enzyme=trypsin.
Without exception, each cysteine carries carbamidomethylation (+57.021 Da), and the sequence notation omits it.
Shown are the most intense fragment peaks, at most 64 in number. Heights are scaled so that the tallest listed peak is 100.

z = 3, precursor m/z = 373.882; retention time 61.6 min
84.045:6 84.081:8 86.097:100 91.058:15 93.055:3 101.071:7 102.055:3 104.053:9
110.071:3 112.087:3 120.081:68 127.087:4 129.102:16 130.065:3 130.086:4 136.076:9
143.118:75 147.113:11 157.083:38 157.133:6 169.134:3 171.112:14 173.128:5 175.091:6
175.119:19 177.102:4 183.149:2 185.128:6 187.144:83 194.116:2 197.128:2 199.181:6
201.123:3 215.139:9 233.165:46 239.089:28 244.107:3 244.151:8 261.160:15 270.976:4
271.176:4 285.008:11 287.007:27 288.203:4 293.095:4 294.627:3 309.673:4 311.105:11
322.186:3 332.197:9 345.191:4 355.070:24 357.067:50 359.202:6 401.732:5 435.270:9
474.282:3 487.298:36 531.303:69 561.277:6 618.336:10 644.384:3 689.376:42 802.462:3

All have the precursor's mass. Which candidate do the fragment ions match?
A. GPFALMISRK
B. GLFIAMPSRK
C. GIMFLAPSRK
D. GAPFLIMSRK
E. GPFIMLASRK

Chosen: B (GLFIAMPSRK). Counting the matched b and y ions gives 1 for A, 10 for B, 4 for C, 1 for D and 1 for E.

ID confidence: confident, 99%
Peaks accounted for:
| m/z | ion |
|---|---|
| 84.08 | imm K-NH3 |
| 86.10 | imm L/I |
| 104.05 | imm M |
| 112.09 | imm R-NH3 |
| 120.08 | imm F |
| 129.10 | y1-H2O |
| 130.09 | y1-NH3 |
| 143.12 | a2 |
| 147.11 | y1 |
| 171.11 | b2 |
| 244.15 | y4++ |
| 309.67 | y5++ |
| 332.20 | FIA internal |
| 345.19 | y6++ |
| 401.73 | y7++ |
| 487.30 | y4 |
| 618.34 | y5 |
| 689.38 | y6 |
| 802.46 | y7 |